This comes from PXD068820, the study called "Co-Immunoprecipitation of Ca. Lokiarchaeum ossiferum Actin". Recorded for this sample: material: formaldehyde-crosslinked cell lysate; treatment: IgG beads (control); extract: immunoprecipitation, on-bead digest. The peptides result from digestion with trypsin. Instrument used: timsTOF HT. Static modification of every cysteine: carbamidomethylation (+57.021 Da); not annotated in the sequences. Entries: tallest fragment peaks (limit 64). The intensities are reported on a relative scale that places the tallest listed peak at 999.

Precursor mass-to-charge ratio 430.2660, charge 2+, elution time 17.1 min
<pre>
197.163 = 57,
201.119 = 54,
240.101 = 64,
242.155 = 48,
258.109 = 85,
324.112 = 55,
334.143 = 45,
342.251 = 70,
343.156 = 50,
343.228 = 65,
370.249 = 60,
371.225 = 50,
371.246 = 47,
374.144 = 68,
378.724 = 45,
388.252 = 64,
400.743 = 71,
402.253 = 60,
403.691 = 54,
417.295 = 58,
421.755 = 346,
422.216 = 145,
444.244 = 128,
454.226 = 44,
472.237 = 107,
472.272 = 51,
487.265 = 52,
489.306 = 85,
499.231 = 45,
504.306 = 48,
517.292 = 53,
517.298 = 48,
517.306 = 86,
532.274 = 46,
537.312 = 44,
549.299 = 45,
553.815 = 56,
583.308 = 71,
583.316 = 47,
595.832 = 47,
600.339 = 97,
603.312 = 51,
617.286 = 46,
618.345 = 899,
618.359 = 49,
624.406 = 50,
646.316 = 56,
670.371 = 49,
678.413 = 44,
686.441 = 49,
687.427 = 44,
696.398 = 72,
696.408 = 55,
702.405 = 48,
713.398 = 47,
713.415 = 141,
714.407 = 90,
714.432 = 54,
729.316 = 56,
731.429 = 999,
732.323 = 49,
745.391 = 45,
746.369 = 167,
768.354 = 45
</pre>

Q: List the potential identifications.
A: KLTEQLK (0.99)

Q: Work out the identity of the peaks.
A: 258.109 EQ internal, 343.228 b3, 371.225 y3-NH3, 388.252 y3, 421.755 parent-NH3²⁺, 472.237 LTEQ internal, 472.272 b4, 517.298 y4, 583.308 b5-NH3, 600.339 b5, 618.345 y5, 696.398 b6-NH3, 713.415 b6, 714.407 y6-NH3, 731.429 y6

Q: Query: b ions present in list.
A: b3, b4, b5 and b6.